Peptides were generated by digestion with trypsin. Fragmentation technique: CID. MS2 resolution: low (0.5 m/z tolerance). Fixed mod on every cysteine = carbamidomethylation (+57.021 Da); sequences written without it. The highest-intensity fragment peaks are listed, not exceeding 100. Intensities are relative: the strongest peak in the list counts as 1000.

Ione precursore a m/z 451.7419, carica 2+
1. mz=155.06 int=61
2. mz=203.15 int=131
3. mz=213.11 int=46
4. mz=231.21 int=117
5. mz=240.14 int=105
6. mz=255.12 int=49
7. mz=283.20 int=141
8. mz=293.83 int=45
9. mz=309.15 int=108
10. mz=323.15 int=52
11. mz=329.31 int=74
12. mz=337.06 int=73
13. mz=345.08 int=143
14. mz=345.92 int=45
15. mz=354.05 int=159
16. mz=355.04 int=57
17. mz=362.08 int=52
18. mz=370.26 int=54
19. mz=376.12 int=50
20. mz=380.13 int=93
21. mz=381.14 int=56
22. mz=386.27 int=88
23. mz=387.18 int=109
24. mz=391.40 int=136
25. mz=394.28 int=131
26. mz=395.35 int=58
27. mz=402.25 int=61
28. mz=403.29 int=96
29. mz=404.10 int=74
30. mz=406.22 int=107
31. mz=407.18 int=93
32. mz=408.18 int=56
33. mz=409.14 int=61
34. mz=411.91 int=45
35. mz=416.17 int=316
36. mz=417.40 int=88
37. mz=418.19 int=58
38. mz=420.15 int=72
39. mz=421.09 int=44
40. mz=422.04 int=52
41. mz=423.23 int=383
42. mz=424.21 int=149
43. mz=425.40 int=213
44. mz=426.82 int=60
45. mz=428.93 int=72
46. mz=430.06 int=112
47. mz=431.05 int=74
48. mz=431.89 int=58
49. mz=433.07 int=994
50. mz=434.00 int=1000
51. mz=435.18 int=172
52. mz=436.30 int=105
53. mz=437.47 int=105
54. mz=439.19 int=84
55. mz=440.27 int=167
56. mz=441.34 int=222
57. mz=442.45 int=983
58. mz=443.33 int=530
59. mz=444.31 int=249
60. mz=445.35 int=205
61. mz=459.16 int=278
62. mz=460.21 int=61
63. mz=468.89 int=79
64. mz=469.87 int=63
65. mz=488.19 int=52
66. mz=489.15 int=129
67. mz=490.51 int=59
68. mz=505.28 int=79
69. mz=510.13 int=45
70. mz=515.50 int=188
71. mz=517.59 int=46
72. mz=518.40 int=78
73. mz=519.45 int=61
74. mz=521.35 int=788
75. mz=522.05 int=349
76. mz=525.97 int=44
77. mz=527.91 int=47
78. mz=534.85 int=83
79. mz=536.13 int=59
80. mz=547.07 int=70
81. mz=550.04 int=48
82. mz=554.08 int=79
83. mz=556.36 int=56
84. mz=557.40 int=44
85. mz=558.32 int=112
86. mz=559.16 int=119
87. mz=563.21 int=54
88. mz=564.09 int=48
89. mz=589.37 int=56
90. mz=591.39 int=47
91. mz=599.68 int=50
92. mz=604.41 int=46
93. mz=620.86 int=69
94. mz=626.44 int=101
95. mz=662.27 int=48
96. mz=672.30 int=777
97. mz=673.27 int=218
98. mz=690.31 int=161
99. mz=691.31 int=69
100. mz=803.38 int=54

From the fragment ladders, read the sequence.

Precursor neutral mass is 901.469 Da (m/z 451.7419, charge state 2+).

y ions: C-terminus first, starting mass water plus a proton (19.018):
y ion 362.08: +343.06 = an unread stretch
y ion 459.16: +97.08 = P
y ion 558.32: +99.16 = V
y ion 672.30: +113.98 = N
y ion 803.38: +131.08 = M
Spacing between the final y ion and MH+: 99.10 = V

The b series is read from the N-terminus and starts from a proton (1.007):
b2 231.21: +230.20 = possibly D + D, or E + T, or M + V (order not shown)
b3 345.08: +113.87 = N

Partial sequence: VMNVP<gap 343.06>.

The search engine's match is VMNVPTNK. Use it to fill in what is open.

343.06 Da is TNK, whose residues add up to 343.186.
The whole peptide comes to 901.469 Da, against 901.469 measured.

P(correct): 90%
Peak labels: 362.08 -> y3 | 459.16 -> y4 | 558.32 -> y5 | 672.30 -> y6 | 803.38 -> y7 | 231.21 -> b2 | 345.08 -> b3 | 213.11 -> b2-H2O | 203.15 -> a2 | 442.45 -> precursor-H2O 2+ | 460.21 -> y4 isotope | 673.27 -> y6 isotope